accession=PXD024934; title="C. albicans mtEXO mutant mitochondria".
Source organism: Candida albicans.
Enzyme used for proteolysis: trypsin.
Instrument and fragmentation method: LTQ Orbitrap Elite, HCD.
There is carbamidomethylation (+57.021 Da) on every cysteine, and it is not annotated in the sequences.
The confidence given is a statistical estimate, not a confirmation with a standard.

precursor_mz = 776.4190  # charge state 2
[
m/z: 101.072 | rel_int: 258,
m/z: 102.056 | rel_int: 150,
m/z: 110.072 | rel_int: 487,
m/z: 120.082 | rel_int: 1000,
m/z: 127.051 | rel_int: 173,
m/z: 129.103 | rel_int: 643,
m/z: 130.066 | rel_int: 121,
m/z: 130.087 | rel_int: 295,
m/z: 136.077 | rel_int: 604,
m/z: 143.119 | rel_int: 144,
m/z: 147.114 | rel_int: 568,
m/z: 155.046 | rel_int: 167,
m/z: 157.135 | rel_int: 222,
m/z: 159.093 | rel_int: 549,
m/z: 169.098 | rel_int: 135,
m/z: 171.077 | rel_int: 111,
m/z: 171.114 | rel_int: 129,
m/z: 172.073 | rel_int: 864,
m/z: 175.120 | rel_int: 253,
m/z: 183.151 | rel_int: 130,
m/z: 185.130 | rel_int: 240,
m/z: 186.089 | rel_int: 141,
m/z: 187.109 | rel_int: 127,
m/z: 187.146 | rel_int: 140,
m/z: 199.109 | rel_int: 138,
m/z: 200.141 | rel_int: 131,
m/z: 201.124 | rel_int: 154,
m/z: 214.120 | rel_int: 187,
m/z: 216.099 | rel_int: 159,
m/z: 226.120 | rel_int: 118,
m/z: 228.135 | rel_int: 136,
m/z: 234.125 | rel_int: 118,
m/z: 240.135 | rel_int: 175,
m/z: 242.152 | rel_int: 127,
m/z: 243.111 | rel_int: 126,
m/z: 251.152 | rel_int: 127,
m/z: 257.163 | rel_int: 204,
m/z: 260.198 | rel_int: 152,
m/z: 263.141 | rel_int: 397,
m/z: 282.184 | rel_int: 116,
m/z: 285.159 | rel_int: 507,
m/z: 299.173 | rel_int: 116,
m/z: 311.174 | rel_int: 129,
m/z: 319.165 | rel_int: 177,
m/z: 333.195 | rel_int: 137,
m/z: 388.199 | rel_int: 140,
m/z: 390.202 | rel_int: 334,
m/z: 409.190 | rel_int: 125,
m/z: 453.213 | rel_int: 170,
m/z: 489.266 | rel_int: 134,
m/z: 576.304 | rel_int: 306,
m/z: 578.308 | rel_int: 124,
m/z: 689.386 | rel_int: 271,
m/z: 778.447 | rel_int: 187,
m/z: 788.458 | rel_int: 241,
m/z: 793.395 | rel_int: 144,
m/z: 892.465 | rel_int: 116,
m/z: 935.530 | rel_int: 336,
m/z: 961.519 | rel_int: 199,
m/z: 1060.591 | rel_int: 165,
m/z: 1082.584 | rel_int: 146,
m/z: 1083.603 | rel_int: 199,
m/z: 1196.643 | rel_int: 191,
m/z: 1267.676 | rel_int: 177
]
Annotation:
- y1 +K, 147.11
- y3 +GD, 319.17
- y4 +A, 390.20
- y5 +V, 489.27
- y6 +S, 576.30
- y7 +L, 689.39
- y8 +V, 788.46
- y9 +F, 935.53
- y11 +NF, 1196.64
- y12 +A, 1267.68
- b2 +GN, 172.07
- b3 +I, 285.16
- y1-H2O, 129.10
- y1-NH3, 130.09
- b2-NH3, 155.05
- b5-NH3, 453.21
- a3, 257.16
- int(VA-CO), 143.12
- int(IA-CO), 157.14
- int(SV-H2O), 169.10
- int(VA), 171.11
- int(IA), 185.13
- int(AN), 186.09
- int(SV), 187.11
- int(NI-CO), 200.14
- int(LS), 201.12
- int(NI), 228.14
- int(NIA), 299.17
- int(NFF), 409.19
- imm F, 120.08
Candidate: GNIANFFVLSVAGDK
Estimated probability: 99%
Modifications: none
Formula: C71H110N18O21
Error: +9.1 ppm
Cleavages seen: 11 of 14
From protein: Small ribosomal subunit protein uS5m (CAALFM_C110470WA, A0A1D8PEV9)
Protein positions: 191-205
Organism: Candida albicans
Order not fixed by the main ion series: G1-N2, N5-F6, G13-D14